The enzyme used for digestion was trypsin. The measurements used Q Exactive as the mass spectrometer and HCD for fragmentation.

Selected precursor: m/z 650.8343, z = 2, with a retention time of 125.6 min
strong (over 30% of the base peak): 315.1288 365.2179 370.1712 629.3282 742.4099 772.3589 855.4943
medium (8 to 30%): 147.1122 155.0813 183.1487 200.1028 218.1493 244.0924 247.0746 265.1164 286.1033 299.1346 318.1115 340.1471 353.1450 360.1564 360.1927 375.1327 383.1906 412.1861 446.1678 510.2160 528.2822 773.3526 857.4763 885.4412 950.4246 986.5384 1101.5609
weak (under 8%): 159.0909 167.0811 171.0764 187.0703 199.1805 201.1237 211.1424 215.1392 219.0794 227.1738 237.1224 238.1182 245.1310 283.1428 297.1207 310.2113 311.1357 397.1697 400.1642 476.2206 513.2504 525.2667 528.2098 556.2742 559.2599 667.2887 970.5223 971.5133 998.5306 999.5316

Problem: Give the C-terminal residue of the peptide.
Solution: It is lysine (K).

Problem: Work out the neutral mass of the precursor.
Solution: Neutral mass = 2 × (m/z − 1.00728) = 1299.654 Da.

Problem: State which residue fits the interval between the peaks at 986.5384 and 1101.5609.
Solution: Gap of 115.0225 observed, consistent with residue mass 115.0269 for aspartate (D).

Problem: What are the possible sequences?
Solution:
- AGADMIITYFAK, probability 0.99

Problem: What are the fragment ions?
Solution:
  147.1122 y1
  187.0703 internal AD
  199.1805 internal II-CO
  200.1028 b3
  201.1237 y2-NH3
  215.1392 internal IT
  218.1493 y2
  219.0794 internal DM-CO
  227.1738 internal II
  237.1224 internal TY-CO
  244.0924 internal GAD
  245.1310 internal MI
  247.0746 internal DM
  265.1164 internal TY
  283.1428 internal YF-CO
  297.1207 b4-H2O
  311.1357 internal YF
  315.1288 b4
  318.1115 internal ADM
  360.1564 internal DMI
  365.2179 y3
  375.1327 internal GADM
  412.1861 internal TYF
  446.1678 b5
  525.2667 internal ITYF
  528.2822 y4
  559.2599 b6
  629.3282 y5
  742.4099 y6
  855.4943 y7
  986.5384 y8
  1101.5609 y9

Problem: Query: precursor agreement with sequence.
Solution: Expected m/z 650.8339; deviation +0.6 ppm.

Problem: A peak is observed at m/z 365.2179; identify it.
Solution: m/z 365.2179 is due to y3, that is, the last 3 residues (FAK), charge 1+.